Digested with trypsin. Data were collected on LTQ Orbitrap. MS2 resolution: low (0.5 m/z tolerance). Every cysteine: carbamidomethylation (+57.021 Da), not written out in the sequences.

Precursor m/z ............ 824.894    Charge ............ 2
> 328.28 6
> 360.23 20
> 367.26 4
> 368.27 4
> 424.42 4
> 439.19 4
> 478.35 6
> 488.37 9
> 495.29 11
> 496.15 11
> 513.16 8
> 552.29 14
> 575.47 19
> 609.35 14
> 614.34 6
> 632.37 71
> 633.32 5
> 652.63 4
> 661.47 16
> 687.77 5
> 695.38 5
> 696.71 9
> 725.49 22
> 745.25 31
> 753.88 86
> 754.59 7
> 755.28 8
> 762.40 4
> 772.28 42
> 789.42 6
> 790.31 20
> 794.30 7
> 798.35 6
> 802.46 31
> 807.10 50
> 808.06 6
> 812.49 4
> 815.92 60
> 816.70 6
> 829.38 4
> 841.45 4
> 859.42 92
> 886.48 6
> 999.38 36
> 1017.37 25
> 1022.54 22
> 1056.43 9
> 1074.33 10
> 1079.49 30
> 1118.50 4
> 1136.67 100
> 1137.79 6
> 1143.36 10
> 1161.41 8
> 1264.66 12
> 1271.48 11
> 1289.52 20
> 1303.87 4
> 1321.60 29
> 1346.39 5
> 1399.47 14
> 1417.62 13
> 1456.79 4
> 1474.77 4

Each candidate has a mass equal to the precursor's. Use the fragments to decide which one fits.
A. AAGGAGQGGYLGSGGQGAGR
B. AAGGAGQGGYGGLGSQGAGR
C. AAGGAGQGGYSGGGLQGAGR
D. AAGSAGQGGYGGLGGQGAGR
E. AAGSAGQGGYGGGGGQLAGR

Selected: B, AAGGAGQGGYGGLGSQGAGR. Matched b and y fragment ions: 22 for A, 27 for B, 23 for C, 12 for D and 8 for E.

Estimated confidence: 0.99
Explained peaks: 328.28 b(5), 360.23 y(4), 367.26 b(6)-18, 488.37 y(5), 495.29 b(7)-18, 496.15 b(7)-17, 513.16 b(7), 552.29 b(8)-18, 575.47 y(6), 609.35 b(9)-18, 614.34 y(7)-18, 632.37 y(7), 633.32 y(7)+i, 661.47 y(15)^2, 696.71 y(16)^2, 725.49 y(17)^2, 745.25 y(8), 753.88 y(18)^2, 762.40 a(10), 772.28 b(10)-18, 789.42 y(19)^2, 790.31 b(10), 802.46 y(9), 815.92 precursor-18^2, 829.38 b(11)-18, 841.45 y(10)-18, 859.42 y(10), 886.48 b(12)-18, 999.38 b(13)-18, 1017.37 b(13), 1022.54 y(11), 1056.43 b(14)-18, 1074.33 b(14), 1079.49 y(12), 1118.50 y(13)-18, 1136.67 y(13), 1137.79 y(13)+i, 1143.36 b(15)-18, 1161.41 b(15), 1264.66 y(14), 1271.48 b(16)-18, 1289.52 b(16), 1321.60 y(15), 1399.47 b(18)-18, 1417.62 b(18), 1456.79 b(19)-18, 1474.77 b(19)